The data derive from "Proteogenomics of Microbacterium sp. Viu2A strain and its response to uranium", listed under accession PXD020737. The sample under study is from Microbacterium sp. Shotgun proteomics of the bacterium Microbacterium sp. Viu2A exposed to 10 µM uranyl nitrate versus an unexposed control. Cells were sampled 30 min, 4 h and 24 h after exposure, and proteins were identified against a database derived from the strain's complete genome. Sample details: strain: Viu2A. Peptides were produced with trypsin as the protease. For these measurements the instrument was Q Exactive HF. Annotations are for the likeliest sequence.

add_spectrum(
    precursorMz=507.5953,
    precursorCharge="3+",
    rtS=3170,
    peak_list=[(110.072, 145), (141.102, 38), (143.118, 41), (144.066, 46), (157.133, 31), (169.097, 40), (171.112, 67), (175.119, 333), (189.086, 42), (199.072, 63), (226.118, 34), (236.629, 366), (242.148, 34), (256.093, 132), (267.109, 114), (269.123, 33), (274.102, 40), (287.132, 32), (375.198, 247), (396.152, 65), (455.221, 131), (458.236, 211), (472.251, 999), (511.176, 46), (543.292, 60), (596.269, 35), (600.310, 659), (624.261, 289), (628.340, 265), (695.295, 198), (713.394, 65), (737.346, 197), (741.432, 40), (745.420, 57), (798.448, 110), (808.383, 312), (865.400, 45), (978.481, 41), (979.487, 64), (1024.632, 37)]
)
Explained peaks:
175.119 → y1 +R
375.198 → y3 +AE
472.251 → y4 +P
236.629 → y4 2+
543.292 → y5 +A
600.310 → y6 +G
713.394 → y7 +L
624.261 → b5
737.346 → b6 +I
808.383 → b7 +A
978.481 → b9 +LG
287.132 → y2-NH3
455.221 → y4-NH3
596.269 → a5
141.102 → internal AP-CO
143.118 → internal LG-CO
169.097 → internal AP
171.112 → internal LG
226.118 → internal GAP
242.148 → internal ALG
267.109 → internal EH
396.152 → internal EHE
511.176 → internal DEHE
110.072 → immonium H
ID: LDEHEIALGAPAER (99%)
Molecular formula: C65H105N19O23
Matched intensity: 76%
Backbone bonds with an ion: 8 of 13
Observed mass: 1519.764 Da
Probable second peptide in the scan: DTGLGLPEGR, 2+, precursor 507.76. Ions: b3 274.102, y4 458.236, y6 628.340, y8 798.448